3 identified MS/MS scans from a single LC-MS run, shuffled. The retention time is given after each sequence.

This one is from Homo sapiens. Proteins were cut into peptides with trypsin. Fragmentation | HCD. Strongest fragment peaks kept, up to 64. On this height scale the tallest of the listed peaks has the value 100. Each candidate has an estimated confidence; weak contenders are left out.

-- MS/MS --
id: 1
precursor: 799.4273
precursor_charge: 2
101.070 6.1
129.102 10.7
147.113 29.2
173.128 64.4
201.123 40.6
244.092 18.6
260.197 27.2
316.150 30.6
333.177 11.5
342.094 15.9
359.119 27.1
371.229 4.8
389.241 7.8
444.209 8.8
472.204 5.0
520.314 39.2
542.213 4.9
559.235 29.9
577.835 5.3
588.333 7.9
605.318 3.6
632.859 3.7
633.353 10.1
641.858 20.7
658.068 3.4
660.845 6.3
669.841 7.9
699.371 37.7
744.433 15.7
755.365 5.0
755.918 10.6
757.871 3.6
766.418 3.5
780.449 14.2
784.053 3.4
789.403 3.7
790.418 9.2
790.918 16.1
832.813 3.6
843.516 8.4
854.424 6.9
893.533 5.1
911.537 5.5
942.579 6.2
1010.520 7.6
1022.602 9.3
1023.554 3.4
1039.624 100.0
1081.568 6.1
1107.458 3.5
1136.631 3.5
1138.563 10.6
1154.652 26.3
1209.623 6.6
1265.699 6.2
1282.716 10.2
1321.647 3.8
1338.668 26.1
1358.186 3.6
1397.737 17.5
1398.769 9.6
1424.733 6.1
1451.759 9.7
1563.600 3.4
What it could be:
* SLDQDPVVRAQEIK - almost certain
Ion assignments: 1039.62 y9, 173.13 a2, 201.12 b2, 520.31 y9 2+, 699.37 y12 2+, 316.15 b3, 559.24 b5, 147.11 y1, 260.20 y2, 359.12 DQD internal, 1154.65 y10, 1338.67 b12, 641.86 y11 2+, 244.09 DQ internal, 1397.74 y12, 790.92 precursor-NH3 2+, 744.43 y6, 129.10 y1-H2O, 755.92 y13 2+, 1282.72 y11, 633.35 y11-NH3 2+, 1451.76 b13, 1022.60 y9-NH3, 790.42 precursor-H2O 2+, 444.21 b4, 843.52 y7, 669.84 b12 2+, 588.33 y5, 389.24 y3, 1010.52 b9, 854.42 b8, 1209.62 b11, 942.58 y8, 1265.70 y11-NH3, 101.07 immonium Q, 1081.57 b10, 577.84 y10 2+, 472.20 LDQD internal, 755.37 b7, 542.21 b5-NH3, 371.23 y3-H2O, 1321.65 b12-NH3, 632.86 y11-H2O 2+, 605.32 b11 2+, 1136.63 y10-H2O
RT (min): 29.7

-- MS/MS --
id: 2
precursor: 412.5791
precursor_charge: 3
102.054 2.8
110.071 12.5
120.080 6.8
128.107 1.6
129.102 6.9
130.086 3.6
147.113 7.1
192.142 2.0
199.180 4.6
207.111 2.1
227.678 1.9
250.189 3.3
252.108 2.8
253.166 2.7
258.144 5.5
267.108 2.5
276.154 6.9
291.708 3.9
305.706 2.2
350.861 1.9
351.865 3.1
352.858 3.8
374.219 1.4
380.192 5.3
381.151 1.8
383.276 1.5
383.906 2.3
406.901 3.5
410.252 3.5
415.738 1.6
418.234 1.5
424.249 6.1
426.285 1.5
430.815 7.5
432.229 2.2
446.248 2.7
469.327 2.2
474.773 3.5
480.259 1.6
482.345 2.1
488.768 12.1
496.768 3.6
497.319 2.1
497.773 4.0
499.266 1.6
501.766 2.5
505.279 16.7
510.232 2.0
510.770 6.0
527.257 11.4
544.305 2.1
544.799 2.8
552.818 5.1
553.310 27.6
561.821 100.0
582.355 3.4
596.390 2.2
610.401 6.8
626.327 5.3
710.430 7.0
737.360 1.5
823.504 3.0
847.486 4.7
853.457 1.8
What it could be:
* ILRVQVNHEK - almost certain
Ion assignments: 561.82 y9 2+, 553.31 y9-NH3 2+, 505.28 y8 2+, 110.07 immonium H, 527.26 y4, 147.11 y1, 129.10 y1-H2O, 276.15 y2, 610.40 b5, 258.14 y2-H2O, 626.33 y5, 552.82 y9-H2O 2+, 199.18 a2, 496.77 y8-NH3 2+, 130.09 y1-NH3, 406.90 precursor-NH3 3+, 102.05 immonium E, 252.11 NH internal, 267.11 HE internal, 305.71 b5 2+, 482.35 b4, 497.32 LRVQ internal, 207.11 y3 2+, 192.14 b3 2+, 510.23 y4-NH3, 853.46 y7, 381.15 NHE internal, 737.36 y6-NH3, 383.28 b3
RT (min): 19.7

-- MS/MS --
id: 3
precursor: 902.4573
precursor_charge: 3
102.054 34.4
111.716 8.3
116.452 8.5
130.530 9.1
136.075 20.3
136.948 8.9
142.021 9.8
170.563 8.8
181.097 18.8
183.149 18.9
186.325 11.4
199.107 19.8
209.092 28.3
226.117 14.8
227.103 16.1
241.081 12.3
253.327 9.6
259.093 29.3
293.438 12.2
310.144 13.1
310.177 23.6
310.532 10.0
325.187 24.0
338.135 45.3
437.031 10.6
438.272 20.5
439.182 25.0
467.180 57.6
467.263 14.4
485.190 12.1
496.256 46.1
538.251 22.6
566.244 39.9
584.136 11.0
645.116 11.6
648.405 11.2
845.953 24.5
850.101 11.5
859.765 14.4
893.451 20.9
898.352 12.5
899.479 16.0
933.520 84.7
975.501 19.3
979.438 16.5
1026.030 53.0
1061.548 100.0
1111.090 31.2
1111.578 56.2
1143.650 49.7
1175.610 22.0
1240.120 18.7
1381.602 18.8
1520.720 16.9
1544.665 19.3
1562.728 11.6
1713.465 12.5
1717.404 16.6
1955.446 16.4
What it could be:
* EPEEVATC(+57.02)VGRNGYPIPQVIWYK - highly likely
Ion assignments: 1061.55 y18 2+, 933.52 y7, 467.18 b4-H2O, 1026.03 y17 2+, 1143.65 y9, 496.26 y3, 338.14 b3-H2O, 566.24 b5-H2O, 102.05 a1, 1111.09 y19 2+, 259.09 EE internal, 209.09 b2-H2O, 845.95 y14 2+, 325.19 PQV internal, 310.18 y2, 1175.61 y20 2+, 438.27 IPQV internal, 136.08 immonium Y, 199.11 a2, 975.50 y16 2+, 1544.67 b14-H2O, 1381.60 b13-H2O, 1240.12 y21 2+, 227.10 b2, 226.12 PQ internal, 467.26 y7 2+, 898.35 b8-H2O, 241.08 EE-H2O internal, 485.19 b4, 648.41 PIPQVI internal
RT (min): 47.0